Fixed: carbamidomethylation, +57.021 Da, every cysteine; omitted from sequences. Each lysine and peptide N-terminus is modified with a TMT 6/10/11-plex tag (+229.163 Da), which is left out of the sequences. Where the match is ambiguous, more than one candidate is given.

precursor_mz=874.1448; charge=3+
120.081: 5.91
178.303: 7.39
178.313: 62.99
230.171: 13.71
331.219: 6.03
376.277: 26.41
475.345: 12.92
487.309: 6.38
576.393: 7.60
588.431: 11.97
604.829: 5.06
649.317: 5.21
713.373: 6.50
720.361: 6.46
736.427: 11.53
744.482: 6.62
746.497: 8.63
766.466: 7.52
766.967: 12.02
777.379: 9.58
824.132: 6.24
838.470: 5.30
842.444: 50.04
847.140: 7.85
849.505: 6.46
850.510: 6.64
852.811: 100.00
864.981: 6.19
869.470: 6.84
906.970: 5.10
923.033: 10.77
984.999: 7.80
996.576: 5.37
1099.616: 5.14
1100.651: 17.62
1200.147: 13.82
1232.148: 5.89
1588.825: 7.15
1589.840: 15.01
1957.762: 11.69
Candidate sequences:
  EM[+15.9949]VGDRLPEFTPEQSALVK (90%)
Theoretical neutral mass: 2619.3984 Da
Precursor mass error: +5.4 ppm
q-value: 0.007
Precursor neutral mass: 2619.413 Da
Marked peaks:
* 376.28 = y1
* 475.35 = y2
* 588.43 = y3
* 746.50 = y5
* 1100.65 = y8
* 777.38 = b5
* 713.37 = b5-CH4SO
* 869.47 = b6-CH4SO
* 331.22 = a1
* 852.81 = p-CH4SO+++
* 120.08 = imm F
* 230.17 = cleaved tag

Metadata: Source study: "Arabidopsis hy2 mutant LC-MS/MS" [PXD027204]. The biological material was derived from Arabidopsis thaliana. Sample details: strain: Col-4; material: seedlings; genotype: wild type; medium: half-strength Murashige and Skoog, 1% sucrose, agar; fraction: 5. The proteins underwent trypsin digestion. MS2 spectra: HCD, acquired on Orbitrap Fusion Lumos.